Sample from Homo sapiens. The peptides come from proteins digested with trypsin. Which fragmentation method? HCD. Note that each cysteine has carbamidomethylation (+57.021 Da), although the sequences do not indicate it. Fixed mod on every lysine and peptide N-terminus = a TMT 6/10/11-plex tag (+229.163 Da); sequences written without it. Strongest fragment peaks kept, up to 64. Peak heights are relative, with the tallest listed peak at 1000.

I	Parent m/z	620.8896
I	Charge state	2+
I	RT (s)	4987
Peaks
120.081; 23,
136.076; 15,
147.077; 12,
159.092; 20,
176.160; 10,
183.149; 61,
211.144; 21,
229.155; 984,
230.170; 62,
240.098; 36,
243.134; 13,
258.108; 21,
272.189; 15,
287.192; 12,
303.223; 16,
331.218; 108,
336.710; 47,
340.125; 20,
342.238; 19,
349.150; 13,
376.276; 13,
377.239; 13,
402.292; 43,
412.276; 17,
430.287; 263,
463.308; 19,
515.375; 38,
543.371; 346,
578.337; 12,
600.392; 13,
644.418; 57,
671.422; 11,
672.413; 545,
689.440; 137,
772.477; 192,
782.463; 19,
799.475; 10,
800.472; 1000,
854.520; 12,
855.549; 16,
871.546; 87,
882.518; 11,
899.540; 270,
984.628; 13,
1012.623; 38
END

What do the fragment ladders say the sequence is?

Neutral mass 1239.765 Da (precursor m/z 620.8896, 2+).

b series, read from the N-terminus, starting from a proton (1.007):
b1 331.218: +330.211 = T with the terminal +229.16
b2 430.287: +99.069 = V
b3 543.371: +113.084 = L/I
b4 672.413: +129.042 = E
b5 800.472: +128.059 = Q
b6 899.540: +99.068 = V
b7 1012.623: +113.083 = L/I
From: last b ion; to: whole peptide (MH+ - H2O); difference: 210.14 = a mass that would fit L/I + P

Partial sequence: TVLEQVL<210.14>. Mass does not tell L from I, so L stands for either.

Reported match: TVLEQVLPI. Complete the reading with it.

The gap of 210.14 is PI, calculated 210.137.
Whole peptide: calculated 1239.764 Da, measured 1239.765.

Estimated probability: 99%
Peak labels:
229.16 → y2
342.24 → y3
331.22 → b1
430.29 → b2
543.37 → b3
672.41 → b4
800.47 → b5
899.54 → b6
1012.62 → b7
211.14 → y2-H2O
412.28 → b2-H2O
782.46 → b5-H2O
882.52 → b6-NH3
303.22 → a1
402.29 → a2
515.38 → a3
644.42 → a4
772.48 → a5
871.55 → a6
984.63 → a7
240.10 → int EQ-H2O
243.13 → int LE
258.11 → int EQ
230.17 → whole tag